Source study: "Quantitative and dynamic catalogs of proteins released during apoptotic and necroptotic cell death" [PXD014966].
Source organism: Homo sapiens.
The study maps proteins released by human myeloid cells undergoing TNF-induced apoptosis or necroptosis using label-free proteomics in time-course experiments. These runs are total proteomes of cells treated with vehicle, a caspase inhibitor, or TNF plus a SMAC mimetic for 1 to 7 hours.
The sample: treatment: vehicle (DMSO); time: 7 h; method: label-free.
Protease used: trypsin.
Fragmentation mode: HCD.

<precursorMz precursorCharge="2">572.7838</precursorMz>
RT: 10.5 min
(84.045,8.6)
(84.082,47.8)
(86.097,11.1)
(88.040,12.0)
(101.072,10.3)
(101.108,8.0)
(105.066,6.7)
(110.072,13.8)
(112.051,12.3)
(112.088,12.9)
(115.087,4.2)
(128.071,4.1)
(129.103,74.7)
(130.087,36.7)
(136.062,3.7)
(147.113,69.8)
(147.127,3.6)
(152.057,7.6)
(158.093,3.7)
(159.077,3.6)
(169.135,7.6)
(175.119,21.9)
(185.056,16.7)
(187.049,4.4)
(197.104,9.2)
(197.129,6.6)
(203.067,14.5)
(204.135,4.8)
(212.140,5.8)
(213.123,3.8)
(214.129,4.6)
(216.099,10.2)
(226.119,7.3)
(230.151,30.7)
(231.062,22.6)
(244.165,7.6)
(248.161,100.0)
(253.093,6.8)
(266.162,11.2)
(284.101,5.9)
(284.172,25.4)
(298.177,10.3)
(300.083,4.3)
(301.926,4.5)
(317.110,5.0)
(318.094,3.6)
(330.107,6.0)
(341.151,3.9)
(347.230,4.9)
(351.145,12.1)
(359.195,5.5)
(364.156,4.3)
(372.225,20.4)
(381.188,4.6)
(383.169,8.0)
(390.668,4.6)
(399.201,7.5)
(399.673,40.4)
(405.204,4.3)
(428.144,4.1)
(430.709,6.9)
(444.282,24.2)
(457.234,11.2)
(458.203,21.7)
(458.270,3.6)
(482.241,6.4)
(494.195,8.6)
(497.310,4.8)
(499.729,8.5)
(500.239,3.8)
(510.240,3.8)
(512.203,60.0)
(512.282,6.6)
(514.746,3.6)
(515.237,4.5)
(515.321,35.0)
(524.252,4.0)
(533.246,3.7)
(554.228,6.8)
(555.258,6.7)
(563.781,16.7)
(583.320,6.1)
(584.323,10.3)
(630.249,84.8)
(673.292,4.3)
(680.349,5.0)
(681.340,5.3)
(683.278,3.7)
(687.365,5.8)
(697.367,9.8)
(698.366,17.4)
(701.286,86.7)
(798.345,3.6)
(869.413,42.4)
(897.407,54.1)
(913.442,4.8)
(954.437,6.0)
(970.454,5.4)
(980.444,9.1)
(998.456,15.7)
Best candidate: GREDGDAPVTK
Estimated confidence: 0.99
Could also be: none close
PTMs: none
Monoisotopic mass: 1143.5520 Da
Precursor mass error: +0.9 ppm
Bonds covered: 7 of 10
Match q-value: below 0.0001
Precursor neutral mass: 1143.553 Da
Residues the ladder does not order: G1-R2, E3-D4, G5-D6
Annotated peaks:
imm(E-H2O): 84.045
imm(K-NH3): 84.082
imm(D): 88.040
imm(K): 101.108
imm(R-NH3): 112.088
y1-H2O: 129.103
y1-NH3: 130.087
y1: 147.113
int PV-CO: 169.135
b2-NH3: 197.104
int PV: 197.129
b2: 214.129
y2-H2O: 230.151
y2: 248.161
int PVT: 298.177
y3: 347.230
b7++: 351.145
b8-H2O++: 390.668
b8++: 399.673
y4: 444.282
b4: 458.203
y5-H2O: 497.310
b10++: 499.729
y5: 515.321
parent-H2O++: 563.781
b6: 630.249
a7: 673.292
b7-H2O: 683.278
y7: 687.365
b7: 701.286
b8: 798.345
a9: 869.413
b9: 897.407
b10-H2O: 980.444
b10: 998.456
Apparently also in the isolation window: DDSQNAIDHK, 2+, precursor 571.76. Ions: b2 231.062, y2 284.172, b3 318.094, y3 399.201, y4 512.282, y5 583.320, y6 697.367